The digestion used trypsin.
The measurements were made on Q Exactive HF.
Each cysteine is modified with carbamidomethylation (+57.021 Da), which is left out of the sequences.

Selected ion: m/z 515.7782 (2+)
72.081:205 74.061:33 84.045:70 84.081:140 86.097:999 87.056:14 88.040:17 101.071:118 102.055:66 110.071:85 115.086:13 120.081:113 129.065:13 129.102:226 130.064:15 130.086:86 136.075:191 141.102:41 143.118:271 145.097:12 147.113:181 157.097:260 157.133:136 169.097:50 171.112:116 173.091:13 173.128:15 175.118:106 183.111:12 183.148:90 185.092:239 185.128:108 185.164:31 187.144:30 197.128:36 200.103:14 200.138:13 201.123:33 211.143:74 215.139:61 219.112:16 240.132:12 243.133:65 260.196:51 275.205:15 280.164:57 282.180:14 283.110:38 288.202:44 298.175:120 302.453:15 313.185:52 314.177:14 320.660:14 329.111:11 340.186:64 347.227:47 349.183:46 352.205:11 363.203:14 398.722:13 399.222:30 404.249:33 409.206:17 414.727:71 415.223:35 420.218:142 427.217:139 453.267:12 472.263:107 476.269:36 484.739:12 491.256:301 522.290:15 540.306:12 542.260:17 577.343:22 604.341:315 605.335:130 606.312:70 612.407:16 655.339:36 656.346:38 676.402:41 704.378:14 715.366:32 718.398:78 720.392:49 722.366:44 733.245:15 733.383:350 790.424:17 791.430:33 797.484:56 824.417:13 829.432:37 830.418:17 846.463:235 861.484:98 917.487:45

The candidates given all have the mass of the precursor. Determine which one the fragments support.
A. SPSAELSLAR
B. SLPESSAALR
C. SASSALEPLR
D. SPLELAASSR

Answer: D, SPLELAASSR. Matches among the b and y ions: 4 for A, 8 for B, 3 for C and 12 for D.

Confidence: secure, 99%
Explained peaks:
  175.118 y1
  349.183 y3
  420.218 y4
  491.256 y5
  604.341 y6
  733.383 y7
  846.463 y8
  472.263 y9^2+
  185.092 b2
  298.175 b3
  427.217 b4
  540.306 b5
  715.366 y7-18
  829.432 y8-17
  414.727 y8-18^2+
  415.223 y8-17^2+
  280.164 b3-18
  409.206 b4-18
  522.290 b5-18
  157.097 a2
  399.222 a4
  157.133 LA-28 internal
  183.148 PL-28 internal
  185.128 LA internal
  211.143 PL internal
  215.139 LE-28 internal
  243.133 LE internal
  340.186 PLE internal
  453.267 PLEL internal
  84.045 Imm-E-18
  86.097 Imm-L/I
  102.055 Imm-E
Likely co-fragmented peptide: SPNKDIPALSDGSIK/3 at m/z 514.61, with y1 147.113, y2 260.196, y3 347.227, y4 404.249, b5 542.260, y6 606.312, b6 655.339, y8 790.424